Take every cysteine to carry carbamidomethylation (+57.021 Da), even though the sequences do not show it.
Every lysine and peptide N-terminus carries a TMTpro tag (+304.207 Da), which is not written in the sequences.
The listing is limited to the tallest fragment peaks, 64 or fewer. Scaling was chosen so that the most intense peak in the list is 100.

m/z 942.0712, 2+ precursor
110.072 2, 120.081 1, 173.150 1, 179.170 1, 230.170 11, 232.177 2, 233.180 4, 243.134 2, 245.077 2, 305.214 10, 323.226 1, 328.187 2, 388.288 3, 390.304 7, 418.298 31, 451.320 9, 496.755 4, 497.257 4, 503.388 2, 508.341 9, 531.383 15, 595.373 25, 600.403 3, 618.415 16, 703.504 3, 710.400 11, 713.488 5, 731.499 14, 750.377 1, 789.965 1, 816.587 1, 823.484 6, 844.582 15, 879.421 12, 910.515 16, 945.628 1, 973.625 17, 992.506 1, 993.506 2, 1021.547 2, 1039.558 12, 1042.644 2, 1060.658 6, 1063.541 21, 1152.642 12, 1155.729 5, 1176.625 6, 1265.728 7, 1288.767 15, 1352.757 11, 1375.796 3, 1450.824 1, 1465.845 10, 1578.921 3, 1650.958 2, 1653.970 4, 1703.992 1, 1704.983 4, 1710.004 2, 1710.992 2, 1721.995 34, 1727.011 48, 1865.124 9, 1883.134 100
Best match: LLSLLESLDSGK (0.99)
Modified residues: only the fixed ones
Precursor error: +0.3 ppm
Explained intensity: 68%
From protein: Aldehyde dehydrogenase family 16 member A1 isoform X3 (ALDH16A1, A0A9F2W8E6)
Position in protein: 499-510
Taxon: Python bivittatus
Measured neutral mass: 1882.128 Da
Residues whose order the peaks leave open: none
Labelled peaks:
243.134: int(LE)
305.214: intact tag
390.304: a1
418.298: b1
451.320: y1
503.388: a2
508.341: y2
531.383: b2
595.373: y3
600.403: b3-H2O
618.415: b3
703.504: a4
710.400: y4
713.488: b4-H2O
731.499: b4
816.587: a5
823.484: y5
844.582: b5
910.515: y6
945.628: a6
973.625: b6
1021.547: y7-H2O
1039.558: y7
1042.644: b7-H2O
1060.658: b7
1152.642: y8
1155.729: b8-H2O
1265.728: y9
1288.767: b9
1352.757: y10
1375.796: b10
1465.845: y11
1883.134: p

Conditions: Sample origin: Python bivittatus. Conditions of this sample: material: heart ventricle tissue; mixed: pooled feeding timepoints (TMT multiplex). The sample was digested using trypsin. Acquisition instrument: Q Exactive HF-X. The peak lists were processed by MaxQuant, which moves fragments of known charge to their 1+ m/z.